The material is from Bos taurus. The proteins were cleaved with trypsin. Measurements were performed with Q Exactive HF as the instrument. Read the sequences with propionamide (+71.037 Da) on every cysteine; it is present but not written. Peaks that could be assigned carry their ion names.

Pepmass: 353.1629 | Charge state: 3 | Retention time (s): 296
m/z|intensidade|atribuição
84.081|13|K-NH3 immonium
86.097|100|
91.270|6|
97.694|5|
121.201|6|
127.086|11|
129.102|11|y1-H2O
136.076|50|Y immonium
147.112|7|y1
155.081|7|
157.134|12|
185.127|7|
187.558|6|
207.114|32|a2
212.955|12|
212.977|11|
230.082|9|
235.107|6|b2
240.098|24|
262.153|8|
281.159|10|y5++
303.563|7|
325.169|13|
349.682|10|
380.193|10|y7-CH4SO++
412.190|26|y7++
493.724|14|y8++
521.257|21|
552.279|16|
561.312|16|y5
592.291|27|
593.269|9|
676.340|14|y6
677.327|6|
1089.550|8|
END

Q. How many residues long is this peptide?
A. Residue count: 9.

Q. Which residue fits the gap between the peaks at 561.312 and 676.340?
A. Gap: 115.028 | Match: aspartate (D) | Residue mass: 115.027

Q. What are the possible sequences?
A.
1) AYM(+15.99)DGSNRK (confident, 99%)

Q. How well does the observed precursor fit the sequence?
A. The calculated value is m/z 353.1626, and the resulting error is +1.0 ppm.

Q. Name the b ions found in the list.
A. b2.

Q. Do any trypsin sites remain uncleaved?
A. The peptide has 1, after R8.